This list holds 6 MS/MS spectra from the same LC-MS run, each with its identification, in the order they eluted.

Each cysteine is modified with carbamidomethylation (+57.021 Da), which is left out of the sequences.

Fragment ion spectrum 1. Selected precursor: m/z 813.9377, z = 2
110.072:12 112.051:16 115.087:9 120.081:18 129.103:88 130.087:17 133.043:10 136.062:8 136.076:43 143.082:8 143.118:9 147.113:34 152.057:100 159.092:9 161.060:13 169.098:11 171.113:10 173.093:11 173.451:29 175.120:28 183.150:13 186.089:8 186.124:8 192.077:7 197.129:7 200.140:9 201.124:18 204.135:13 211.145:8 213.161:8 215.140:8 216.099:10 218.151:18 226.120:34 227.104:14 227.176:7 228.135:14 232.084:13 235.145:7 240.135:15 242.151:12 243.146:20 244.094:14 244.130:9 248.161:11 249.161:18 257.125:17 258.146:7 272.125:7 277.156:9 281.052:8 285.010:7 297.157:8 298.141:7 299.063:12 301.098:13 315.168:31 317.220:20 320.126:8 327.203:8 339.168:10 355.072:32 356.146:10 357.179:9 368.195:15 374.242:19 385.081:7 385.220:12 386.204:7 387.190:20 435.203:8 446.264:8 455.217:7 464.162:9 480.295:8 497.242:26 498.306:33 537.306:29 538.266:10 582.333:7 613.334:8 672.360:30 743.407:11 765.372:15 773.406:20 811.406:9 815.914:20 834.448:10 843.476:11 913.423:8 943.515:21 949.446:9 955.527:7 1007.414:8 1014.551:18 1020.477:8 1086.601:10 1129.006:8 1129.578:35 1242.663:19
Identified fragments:
- 147.113: y1+ +K
- 218.151: y2+ +A
- 317.220: y3+ +V
- 446.264: y4+ +E
- 672.360: y6+ +PE
- 773.406: y7+ +T
- 943.515: y9+ +GI
- 1014.551: y10+ +A
- 1129.578: y11+ +D
- 1242.663: y12+ +I
- 143.082: b2+ +AA
- 257.125: b3+ +N
- 385.220: b4+ +K
- 498.306: b5+ +I
- 613.334: b6+ +D
- 955.527: b10+
- 129.103: y1-H2O+
- 130.087: y1-NH3+
- 200.140: y2-H2O+
- 201.124: y2-NH3+
- 368.195: b4-NH3+
- 480.295: b5-H2O+
- 115.087: a2+
- 242.151: internal AGI
- 244.094: internal DAG
- 356.146: internal PEE
- 357.179: internal IDAG
- 455.217: internal PEEV
Sequences that fit: {"AANKIDAGITPEEVAK": "99%"}
Cleavages seen: 12 of 15 | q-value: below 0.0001

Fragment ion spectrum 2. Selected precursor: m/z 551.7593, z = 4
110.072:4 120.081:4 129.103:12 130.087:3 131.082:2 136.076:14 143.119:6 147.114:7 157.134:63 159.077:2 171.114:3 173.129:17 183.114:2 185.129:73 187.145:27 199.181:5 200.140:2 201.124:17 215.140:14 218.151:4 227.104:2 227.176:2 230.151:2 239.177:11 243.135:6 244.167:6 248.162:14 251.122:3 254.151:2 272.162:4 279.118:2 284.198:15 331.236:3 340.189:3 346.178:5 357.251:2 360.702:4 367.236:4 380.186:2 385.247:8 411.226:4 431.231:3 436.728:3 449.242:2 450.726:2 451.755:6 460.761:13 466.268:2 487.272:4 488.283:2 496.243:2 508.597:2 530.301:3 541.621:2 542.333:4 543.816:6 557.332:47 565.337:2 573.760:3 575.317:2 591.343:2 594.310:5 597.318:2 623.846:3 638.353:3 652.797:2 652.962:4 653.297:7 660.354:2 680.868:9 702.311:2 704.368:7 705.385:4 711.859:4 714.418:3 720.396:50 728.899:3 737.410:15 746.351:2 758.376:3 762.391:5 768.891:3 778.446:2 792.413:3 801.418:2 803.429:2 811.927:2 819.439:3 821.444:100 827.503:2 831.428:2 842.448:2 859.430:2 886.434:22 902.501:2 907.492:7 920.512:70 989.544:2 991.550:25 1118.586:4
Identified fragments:
- 147.114: y1+ +K
- 248.162: y2+ +T
- 638.353: y5+ +FKD
- 801.418: y6+ +Y
- 652.797: y10++
- 450.726: b7++
- 573.760: b9++ +MD
- 702.311: b11++ +QE
- 652.962: b15+++
- 129.103: y1-H2O+
- 130.087: y1-NH3+
- 230.151: y2-H2O+
- 110.072: H immonium
- 120.081: F immonium
- 136.076: Y immonium
- 653.297: b15+++ M+1
Sequences that fit: {"HFKDVCLMDQEYFKDTK": "90%"}
Cleavages seen: 6 of 16 | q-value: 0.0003

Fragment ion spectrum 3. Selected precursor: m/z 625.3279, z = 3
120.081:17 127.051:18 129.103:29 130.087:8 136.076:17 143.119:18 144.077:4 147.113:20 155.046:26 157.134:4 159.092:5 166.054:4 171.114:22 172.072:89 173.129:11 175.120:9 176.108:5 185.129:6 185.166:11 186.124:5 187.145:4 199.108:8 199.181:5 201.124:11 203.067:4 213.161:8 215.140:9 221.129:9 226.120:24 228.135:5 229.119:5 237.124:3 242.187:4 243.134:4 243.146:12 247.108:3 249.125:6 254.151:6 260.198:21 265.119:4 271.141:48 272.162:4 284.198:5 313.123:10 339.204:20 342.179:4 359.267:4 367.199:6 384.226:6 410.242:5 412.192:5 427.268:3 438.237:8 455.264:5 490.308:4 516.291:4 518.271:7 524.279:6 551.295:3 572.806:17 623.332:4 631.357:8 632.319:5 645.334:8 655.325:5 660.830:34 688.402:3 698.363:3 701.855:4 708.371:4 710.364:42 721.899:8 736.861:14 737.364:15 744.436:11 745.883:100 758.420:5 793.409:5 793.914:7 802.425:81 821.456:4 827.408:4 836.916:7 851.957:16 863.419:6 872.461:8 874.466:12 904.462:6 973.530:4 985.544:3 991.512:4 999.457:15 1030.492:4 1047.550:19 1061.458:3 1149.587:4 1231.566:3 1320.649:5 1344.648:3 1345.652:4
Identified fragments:
- 147.113: y1+ +K
- 260.198: y2+ +L
- 359.267: y3+ +V
- 490.308: y4+ +M
- 863.419: y7+ +DEE
- 991.512: y8+ +K
- 1149.587: y10+ +GT
- 632.319: y11++ +N
- 1320.649: y12+ +G
- 660.830: y12++
- 710.364: y13++ +V
- 745.883: y14++ +A
- 802.425: y15++ +L
- 851.957: y16++ +V
- 172.072: b2+ +GN
- 271.141: b3+ +V
- 384.226: b4+ +L
- 455.264: b5+ +A
- 129.103: y1-H2O+
- 130.087: y1-NH3+
- 242.187: y2-H2O+
- 701.855: y13-NH3++
- 737.364: y14-NH3++
- 793.914: y15-NH3++
- 155.046: b2-NH3+
- 367.199: b4-NH3+
- 438.237: b5-NH3+
- 708.371: b8-NH3+
- 144.077: a2+
- 243.146: a3+
- 427.268: a5+
- 143.119: internal AV-CO
- 157.134: internal LA-CO
- 171.114: internal AV
- 185.129: internal LA
- 185.166: internal VL-CO
- 213.161: internal VL
- 228.135: internal AVG
- 284.198: internal VLA
- 342.179: internal AVGN
Sequences that fit: {"GNVLAVGNGTKDEEMVLK": "99%"}
Cleavages seen: 13 of 17 | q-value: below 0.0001

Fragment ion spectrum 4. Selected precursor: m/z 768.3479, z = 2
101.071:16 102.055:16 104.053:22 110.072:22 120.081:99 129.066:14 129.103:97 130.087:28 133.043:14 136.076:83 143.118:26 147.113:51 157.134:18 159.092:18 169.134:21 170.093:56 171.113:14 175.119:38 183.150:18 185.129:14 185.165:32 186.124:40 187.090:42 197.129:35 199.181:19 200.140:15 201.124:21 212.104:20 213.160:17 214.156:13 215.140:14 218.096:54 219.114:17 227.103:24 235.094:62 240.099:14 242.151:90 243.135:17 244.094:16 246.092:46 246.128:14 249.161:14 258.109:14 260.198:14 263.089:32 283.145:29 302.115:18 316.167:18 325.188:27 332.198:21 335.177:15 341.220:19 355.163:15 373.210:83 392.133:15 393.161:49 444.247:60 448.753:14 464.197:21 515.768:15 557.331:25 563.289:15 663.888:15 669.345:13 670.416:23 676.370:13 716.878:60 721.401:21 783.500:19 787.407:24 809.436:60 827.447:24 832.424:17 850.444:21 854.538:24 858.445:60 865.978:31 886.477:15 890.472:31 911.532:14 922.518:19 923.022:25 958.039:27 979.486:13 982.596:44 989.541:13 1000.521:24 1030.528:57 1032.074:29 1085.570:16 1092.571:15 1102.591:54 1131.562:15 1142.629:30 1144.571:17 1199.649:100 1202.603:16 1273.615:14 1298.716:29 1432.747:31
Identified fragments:
- 147.113: y1+ +K
- 335.177: y3+ +GM
- 563.289: y5+ +VE
- 676.370: y6+ +L
- 1030.528: y9+ +PEQ
- 515.768: y9++
- 1144.571: y10+ +N
- 1273.615: y11+ +E
- 263.089: b2+ +MM
- 392.133: b3+ +E
- 129.103: y1-H2O+
- 130.087: y1-NH3+
- 787.407: y7-NH3+
- 235.094: a2+
- 101.071: Q immonium
- 102.055: E immonium
- 104.053: M immonium
Sequences that fit: {"MMENPEQLVEGMK": "90%"}
Cleavages seen: 7 of 12 | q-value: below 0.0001
Likely co-fragmented peptide: FSVAMNANDLANLR, 2+, precursor 768.39. Ions: y1+ 175.119, y8+ 886.477, y9+ 1000.521, y10+ 1131.562, y11+ 1202.603

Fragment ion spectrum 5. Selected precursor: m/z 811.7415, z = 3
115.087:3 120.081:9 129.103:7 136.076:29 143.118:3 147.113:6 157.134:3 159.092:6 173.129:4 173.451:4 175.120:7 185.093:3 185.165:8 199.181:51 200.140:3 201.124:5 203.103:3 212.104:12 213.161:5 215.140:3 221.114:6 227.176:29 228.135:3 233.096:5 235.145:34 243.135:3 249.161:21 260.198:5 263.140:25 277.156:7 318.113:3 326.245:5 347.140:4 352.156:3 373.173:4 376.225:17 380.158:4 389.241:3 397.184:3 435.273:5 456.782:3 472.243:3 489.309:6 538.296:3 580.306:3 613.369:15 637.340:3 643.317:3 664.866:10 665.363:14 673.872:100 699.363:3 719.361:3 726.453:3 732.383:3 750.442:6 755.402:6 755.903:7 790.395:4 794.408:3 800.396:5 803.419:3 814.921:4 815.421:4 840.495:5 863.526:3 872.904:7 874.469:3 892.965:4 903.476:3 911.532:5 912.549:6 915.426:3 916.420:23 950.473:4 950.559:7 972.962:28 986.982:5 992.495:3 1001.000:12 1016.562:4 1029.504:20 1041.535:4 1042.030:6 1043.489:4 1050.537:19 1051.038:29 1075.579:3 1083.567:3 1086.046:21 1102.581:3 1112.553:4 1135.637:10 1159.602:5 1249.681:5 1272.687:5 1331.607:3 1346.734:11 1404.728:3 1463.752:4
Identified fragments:
- 175.120: y1+ +R
- 435.273: y3+ +FL
- 800.396: y6+ +YSD
- 915.426: y7+ +D
- 1043.489: y8+ +Q
- 1331.607: y10+ +CK
- 872.904: y14++
- 916.420: y15++ +S
- 972.962: y16++ +L
- 1029.504: y17++ +I
- 1086.046: y18++ +I
- 263.140: b2+ +YV
- 376.225: b3+ +I
- 489.309: b4+ +I
- 235.145: a2+
- 326.245: internal VII
- 373.173: internal LSGD
- 120.081: F immonium
- 136.076: Y immonium
Sequences that fit: {"YVIILSGDQICKQDYSDFLR": "99%"}
Cleavages seen: 11 of 19 | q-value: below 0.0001
Likely co-fragmented peptide: LYPNGGASIFTIELK, 2+, precursor 811.94. Ions: y1+ 147.113, y2+ 260.198, b2+ 277.156, y3+ 389.241, y6+ 750.442, y7+ 863.526, y8+ 950.559, y11+ 1135.637, y12+ 1249.681, y13+ 1346.734

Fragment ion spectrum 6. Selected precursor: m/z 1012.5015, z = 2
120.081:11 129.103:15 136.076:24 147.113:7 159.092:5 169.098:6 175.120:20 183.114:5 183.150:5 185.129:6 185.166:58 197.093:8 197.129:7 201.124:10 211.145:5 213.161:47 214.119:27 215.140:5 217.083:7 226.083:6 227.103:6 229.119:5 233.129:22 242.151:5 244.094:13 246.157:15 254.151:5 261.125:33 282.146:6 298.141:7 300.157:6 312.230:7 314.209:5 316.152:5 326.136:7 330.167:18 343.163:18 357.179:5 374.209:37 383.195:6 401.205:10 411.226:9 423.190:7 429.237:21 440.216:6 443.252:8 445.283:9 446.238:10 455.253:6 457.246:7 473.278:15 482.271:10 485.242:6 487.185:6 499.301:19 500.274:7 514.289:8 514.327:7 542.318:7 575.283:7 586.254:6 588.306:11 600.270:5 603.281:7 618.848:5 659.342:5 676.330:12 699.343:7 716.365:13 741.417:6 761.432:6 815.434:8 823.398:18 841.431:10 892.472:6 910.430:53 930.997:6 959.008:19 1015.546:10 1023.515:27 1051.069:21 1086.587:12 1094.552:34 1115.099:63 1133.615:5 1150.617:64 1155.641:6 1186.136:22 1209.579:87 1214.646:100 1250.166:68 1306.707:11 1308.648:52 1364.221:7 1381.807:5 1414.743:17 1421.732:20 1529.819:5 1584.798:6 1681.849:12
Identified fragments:
- 175.120: y1+ +R
- 246.157: y2+ +A
- 446.238: y4+ +AE
- 575.283: y5+ +E
- 676.330: y6+ +T
- 823.398: y7+ +F
- 910.430: y8+ +S
- 1023.515: y9+ +L
- 1094.552: y10+ +A
- 1209.579: y11+ +D
- 1308.648: y12+ +V
- 1421.732: y13+ +L
- 1584.798: y14+ +Y
- 1681.849: y15+ +P
- 841.431: y15++
- 214.119: b2+ +VN
- 343.163: b3+ +E
- 440.216: b4+ +P
- 603.281: b5+ +Y
- 716.365: b6+ +L
- 815.434: b7+ +V
- 197.093: b2-NH3+
- 326.136: b3-NH3+
- 423.190: b4-NH3+
- 586.254: b5-NH3+
- 699.343: b6-NH3+
- 300.157: internal DAL
- 374.209: internal PYL
- 473.278: internal PYLV
- 588.306: internal PYLVD
- 659.342: internal PYLVDA
- 120.081: F immonium
- 136.076: Y immonium
Sequences that fit: {"VNEPYLVDALSFTEAEAR": "99%"}
Cleavages seen: 15 of 17 | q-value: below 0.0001

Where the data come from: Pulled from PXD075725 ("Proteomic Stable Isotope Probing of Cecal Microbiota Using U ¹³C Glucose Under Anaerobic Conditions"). Proteins extracted from anaerobic cultures, FASP trypsin digestion (30 kDa filters), desalted; 1 µg peptides on XSelect CSH C18 nanoLC, 90 min gradient, Orbitrap Fusion DDA, HCD MS2 at 30,000 resolution, 5 m/z isolation window. Recorded for this sample: organism: mouse cecal microbiota; treatment: 100% U-13C glucose labelling; medium: deoxygenated M9 medium with 0.3 g/L sodium thioglycolate; setting: anaerobic incubation. Peptides were generated by digestion with trypsin. Setup: Orbitrap Fusion Lumos, HCD.